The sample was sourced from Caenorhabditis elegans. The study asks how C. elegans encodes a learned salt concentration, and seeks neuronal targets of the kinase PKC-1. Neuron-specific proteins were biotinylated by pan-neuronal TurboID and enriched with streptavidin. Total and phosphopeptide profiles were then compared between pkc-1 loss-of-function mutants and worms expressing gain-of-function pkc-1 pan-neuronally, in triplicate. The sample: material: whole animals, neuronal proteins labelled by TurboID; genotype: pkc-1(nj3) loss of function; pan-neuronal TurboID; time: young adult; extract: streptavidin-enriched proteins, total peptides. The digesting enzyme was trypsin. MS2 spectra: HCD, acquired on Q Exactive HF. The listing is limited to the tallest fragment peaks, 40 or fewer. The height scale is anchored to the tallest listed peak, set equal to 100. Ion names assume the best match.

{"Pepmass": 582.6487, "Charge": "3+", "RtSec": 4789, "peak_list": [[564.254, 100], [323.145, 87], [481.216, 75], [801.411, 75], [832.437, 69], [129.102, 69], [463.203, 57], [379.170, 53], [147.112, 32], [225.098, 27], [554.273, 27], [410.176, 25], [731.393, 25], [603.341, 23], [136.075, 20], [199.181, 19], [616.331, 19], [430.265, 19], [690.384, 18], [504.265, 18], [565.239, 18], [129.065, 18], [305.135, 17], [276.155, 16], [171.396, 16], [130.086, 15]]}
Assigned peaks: 147.112 is y1 +K, 276.155 is y2 +E, 504.265 is y4 +EV, 603.341 is y5 +V, 731.393 is y6 +Q, 832.437 is y7 +T, 430.265 is b4, 616.331 is b6 +DA, 801.411 is b8 +GQ, 129.102 is y1-H2O, 130.086 is y1-NH3
Proposed peptides:
1) KTTVDAGQLTQVEVEK [confident, 99%]
Chemical formula: C74H128N20O28 | Mass error: +2.0 ppm | Explained intensity: 40% | Bonds covered: 9 of 15 | Source protein: Guanylate kinase-like domain-containing protein (magu-3, P91182) | Position in protein: 136-151 | Organism: Caenorhabditis elegans | Order taken from the database: K1-V4, D5-A6, G7-Q8, E13-V14